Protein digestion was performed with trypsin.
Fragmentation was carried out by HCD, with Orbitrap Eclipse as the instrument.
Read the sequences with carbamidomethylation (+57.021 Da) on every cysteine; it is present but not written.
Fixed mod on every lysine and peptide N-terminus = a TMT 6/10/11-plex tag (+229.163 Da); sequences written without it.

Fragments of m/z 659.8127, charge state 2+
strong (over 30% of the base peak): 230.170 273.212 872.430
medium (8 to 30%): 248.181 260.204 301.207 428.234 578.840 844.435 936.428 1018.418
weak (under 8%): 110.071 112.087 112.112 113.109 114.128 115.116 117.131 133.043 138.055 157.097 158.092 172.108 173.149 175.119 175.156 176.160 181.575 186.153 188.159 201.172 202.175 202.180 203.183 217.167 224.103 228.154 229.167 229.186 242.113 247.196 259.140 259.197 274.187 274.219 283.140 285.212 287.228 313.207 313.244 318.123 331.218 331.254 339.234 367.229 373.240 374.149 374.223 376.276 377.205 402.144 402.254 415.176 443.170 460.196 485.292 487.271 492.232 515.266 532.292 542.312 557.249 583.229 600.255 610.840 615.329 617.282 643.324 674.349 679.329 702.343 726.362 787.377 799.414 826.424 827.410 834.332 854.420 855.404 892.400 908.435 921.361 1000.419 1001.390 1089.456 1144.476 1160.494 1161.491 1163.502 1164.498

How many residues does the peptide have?
10 residues in total.

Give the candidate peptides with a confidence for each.
APSGCPGQCR - 99%

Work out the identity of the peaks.
y1 at 175.119, y5 at 617.282, y7 at 834.332, y8 at 921.361, y9 at 1018.418, b1 at 301.207, b3 at 485.292, b4 at 542.312, b5 at 702.343, y1-NH3 at 158.092, y2-NH3 at 318.123, y5-NH3 at 600.255, y9-NH3 at 1001.390, a1 at 273.212, a5 at 674.349, internal PSG-H2O at 224.103, internal PSG at 242.113, internal PGQ at 283.140, internal PSGC at 402.144, internal CPGQ at 443.170, imm. R-NH3 at 112.087, imm. C(cam) at 133.043, intact tag at 230.170

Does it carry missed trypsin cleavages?
Zero missed sites.

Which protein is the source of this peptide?
Leucine-rich repeat transmembrane neuronal protein 1 (Lrrtm1, Q8K377), residues 35 to 44.

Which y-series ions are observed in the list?
y1, y5, y7, y8 and y9.